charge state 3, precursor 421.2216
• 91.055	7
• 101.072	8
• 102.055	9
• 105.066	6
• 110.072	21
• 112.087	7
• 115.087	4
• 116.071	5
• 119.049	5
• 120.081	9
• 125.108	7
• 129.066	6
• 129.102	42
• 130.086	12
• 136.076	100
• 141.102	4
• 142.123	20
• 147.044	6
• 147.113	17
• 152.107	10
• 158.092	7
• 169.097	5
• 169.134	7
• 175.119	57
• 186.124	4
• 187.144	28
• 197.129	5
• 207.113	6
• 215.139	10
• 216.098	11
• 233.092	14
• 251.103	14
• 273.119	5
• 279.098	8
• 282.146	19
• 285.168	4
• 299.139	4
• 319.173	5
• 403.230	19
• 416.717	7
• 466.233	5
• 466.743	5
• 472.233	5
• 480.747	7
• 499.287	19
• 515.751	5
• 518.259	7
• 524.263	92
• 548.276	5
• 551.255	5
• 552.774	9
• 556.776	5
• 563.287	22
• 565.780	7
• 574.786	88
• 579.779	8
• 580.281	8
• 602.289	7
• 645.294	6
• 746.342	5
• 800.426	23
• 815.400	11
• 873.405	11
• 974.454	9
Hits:
- LTSQGTRDLDR | 99%
Modified residues: none | Molecular formula: C50H88N18O20 | Theoretical neutral mass: 1260.6422 Da | Error: +0.6 ppm | Explained intensity: 41% | Taxon: Sparus aurata | Stretches of unproven order: G5-R7, L9-D10
Identified fragments: {"y1": 175.119, "y3": 403.230, "y4": 518.259, "y7++": 416.717, "y8++": 480.747, "y9++": 524.263, "y10++": 574.786, "b2": 215.139, "y1-NH3": 158.092, "y2-NH3": 273.119, "y7-NH3": 815.400, "y8-NH3++": 472.233, "y9-NH3++": 515.751, "y10-H2O++": 565.780, "b2-H2O": 197.129, "a2": 187.144, "immonium Q": 101.072, "immonium R-NH3": 112.087}

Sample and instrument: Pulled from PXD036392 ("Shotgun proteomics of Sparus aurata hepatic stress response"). The sample material stems from Sparus aurata. Sample conditions: material: liver; trial: overcrowding; time: 54 days. Enzymatic digestion was performed using trypsin. Source instrument: Q Exactive.